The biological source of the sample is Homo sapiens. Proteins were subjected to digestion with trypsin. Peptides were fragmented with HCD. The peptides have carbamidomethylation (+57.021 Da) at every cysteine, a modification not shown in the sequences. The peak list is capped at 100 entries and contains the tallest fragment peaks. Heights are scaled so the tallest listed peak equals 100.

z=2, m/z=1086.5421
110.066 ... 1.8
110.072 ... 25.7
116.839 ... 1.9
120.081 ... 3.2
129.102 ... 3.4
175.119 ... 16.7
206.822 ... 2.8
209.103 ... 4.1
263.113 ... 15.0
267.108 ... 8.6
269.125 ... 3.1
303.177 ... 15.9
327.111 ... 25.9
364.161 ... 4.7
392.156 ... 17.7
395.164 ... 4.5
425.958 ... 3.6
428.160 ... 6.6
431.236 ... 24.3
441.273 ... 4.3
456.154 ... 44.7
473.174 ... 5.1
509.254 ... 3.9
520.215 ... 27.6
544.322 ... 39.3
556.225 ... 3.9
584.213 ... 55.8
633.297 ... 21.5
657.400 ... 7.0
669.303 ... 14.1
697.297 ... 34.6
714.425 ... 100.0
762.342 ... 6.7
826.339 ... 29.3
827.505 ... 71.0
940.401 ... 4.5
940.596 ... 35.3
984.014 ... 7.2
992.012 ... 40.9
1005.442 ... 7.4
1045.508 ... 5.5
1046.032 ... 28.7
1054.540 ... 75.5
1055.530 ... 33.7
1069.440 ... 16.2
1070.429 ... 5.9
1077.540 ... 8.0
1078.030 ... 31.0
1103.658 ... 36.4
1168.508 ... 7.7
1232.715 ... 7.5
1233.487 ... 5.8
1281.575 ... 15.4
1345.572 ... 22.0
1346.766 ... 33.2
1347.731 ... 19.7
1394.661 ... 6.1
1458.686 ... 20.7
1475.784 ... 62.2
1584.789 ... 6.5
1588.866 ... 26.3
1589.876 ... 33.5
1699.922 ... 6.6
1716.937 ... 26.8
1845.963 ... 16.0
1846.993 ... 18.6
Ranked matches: {"(ac)-M(ox)HEQIENEYIIGLLQQR": 0.99}
Modifications: acetylation on the N-terminus and oxidation on M1
Explained intensity: 81%
Taxon: Homo sapiens
Observed mass: 2171.070 Da
Peak labels:
ion	m/z
immonium H	110.07
y1+	175.12
b2-CH4SO+	263.11
int HE	267.11
y2+	303.18
b2+	327.11
b3-CH4SO+	392.16
int HEQ	395.16
a3+	428.16
y3+	431.24
b3+	456.15
b4-CH4SO+	520.22
y4+	544.32
b4+	584.21
b5-CH4SO+	633.30
y5+	657.40
a5+	669.30
b5+	697.30
y6+	714.43
b6-CH4SO+	762.34
b6+	826.34
y7+	827.51
y8+	940.60
y16++	992.01
parent-CH4SO++	1054.54
b8+	1069.44
parent-H2O++	1077.54
parent-NH3++	1078.03
y9+	1103.66
y10+	1232.72
b10-CH4SO+	1281.58
b10+	1345.57
b11-CH4SO+	1394.66
y12+	1475.78
y13+	1588.87
y13+ isotope	1589.88
y14-NH3+	1699.92
y14+	1716.94
y15+	1845.96